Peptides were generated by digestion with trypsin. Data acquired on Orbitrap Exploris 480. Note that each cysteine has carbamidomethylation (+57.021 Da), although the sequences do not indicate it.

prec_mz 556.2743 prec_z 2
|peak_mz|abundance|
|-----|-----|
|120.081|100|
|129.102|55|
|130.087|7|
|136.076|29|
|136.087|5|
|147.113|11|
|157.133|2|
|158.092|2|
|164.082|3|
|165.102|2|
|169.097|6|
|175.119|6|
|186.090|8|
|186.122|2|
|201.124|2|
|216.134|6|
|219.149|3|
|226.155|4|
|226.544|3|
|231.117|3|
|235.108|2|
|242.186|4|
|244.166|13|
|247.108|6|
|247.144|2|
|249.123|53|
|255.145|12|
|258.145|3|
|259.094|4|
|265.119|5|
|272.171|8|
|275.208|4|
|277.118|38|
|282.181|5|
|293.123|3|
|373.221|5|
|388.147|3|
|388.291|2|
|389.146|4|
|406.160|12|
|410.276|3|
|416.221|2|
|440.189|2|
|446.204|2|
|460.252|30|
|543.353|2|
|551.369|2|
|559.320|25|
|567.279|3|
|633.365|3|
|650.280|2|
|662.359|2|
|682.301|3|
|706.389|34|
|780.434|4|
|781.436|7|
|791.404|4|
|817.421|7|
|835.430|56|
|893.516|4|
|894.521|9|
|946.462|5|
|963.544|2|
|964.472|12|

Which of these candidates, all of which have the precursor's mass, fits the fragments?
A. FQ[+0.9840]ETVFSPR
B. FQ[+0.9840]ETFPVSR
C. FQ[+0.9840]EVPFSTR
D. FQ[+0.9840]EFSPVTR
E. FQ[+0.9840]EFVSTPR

Answer: E
Tally of matched b and y ions: 7 for A, 6 for B, 6 for C, 7 for D and 10 for E.

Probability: 99%
Peak assignments:
immonium F: 120.081
y1-NH3: 158.092
y1: 175.119
int FV-CO: 219.149
int FV: 247.144
a2: 249.123
y2-NH3: 255.145
int Q[+0.9840]E: 259.094
y2: 272.171
b2: 277.118
y3: 373.221
b3-H2O: 388.147
b3: 406.160
y4: 460.252
y5: 559.320
y6: 706.389
y7-H2O: 817.421
y7: 835.430
y8-H2O: 946.462
y8: 964.472